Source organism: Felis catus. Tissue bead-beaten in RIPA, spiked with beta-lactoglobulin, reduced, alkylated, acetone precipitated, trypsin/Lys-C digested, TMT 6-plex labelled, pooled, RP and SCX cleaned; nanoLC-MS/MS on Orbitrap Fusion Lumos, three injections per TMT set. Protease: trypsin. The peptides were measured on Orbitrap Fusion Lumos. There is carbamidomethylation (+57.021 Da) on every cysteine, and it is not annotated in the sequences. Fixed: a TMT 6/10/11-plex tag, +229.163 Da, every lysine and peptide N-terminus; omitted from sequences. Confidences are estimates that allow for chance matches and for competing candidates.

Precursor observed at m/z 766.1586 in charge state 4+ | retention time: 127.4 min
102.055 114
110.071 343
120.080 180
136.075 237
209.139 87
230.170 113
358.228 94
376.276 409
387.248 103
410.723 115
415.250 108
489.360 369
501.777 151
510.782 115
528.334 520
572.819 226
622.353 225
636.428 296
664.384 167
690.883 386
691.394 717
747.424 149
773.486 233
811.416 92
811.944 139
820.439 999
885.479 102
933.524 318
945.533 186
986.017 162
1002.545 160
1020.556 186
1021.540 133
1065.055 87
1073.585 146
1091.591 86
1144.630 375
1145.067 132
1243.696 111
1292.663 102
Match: QGLYELSASNFELHVAQGDHFIK
Assignment confidence: 0.99
Mods: only the fixed ones; Molecular formula: C134[13C]8H215N33[15N]2O40; Precursor error: -0.7 ppm; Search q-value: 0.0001; Species: Felis catus; Precursor neutral mass: 3060.605 Da
What each peak is:
102.055: E immonium
110.071: H immonium
120.080: F immonium
136.075: Y immonium
230.170: whole tag
358.228: b1
376.276: y1
387.248: y4++
415.250: b2
489.360: y2
528.334: b3
572.819: y8++
622.353: y9++
636.428: y3
690.883: y10++
691.394: b4
747.424: y11++
773.486: y4
811.944: y12++
820.439: b5
885.479: y13++
933.524: b6
945.533: y6
986.017: y15++
1002.545: b7-H2O
1020.556: b7
1021.540: y16++
1065.055: y17++
1073.585: y7
1091.591: b8
1144.630: y8
1145.067: b19++
1243.696: y9
1292.663: b10